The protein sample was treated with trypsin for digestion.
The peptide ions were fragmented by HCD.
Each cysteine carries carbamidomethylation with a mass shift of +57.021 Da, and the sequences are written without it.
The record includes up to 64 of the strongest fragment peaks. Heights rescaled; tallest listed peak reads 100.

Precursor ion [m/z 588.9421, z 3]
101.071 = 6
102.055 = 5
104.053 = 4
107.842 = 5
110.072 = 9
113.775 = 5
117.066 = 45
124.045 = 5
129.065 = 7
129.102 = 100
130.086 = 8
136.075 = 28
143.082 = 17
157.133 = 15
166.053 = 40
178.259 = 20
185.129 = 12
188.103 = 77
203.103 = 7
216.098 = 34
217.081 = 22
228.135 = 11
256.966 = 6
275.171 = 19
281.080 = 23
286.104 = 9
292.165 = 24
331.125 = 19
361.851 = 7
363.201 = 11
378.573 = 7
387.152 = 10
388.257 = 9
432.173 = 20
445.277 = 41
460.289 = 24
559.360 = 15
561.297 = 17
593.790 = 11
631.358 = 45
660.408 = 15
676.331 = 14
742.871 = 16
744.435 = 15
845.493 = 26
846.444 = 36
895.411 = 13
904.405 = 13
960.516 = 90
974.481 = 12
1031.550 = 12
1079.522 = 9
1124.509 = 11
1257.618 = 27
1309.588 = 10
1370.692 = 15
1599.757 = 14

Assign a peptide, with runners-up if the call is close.
YKAISEELDHALNDM(+15.99) (0.99)

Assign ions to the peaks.
y1+ (166.053), imm Y (136.075), b11+ (1257.618), b2+ (292.165), y2+ (281.080), y2-CH4SO+ (217.081), y3-CH4SO+ (331.125), b13++ (742.871), b12+ (1370.692), b14+ (1599.757), b3+ (363.201), b10++ (593.790), imm H (110.072), imm E (102.055), imm M (104.053)

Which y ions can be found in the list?
y1 and y2.

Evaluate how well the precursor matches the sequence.
Theory gives m/z 588.9418; the error is then +0.5 ppm.

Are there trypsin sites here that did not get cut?
After K2; 1 in total.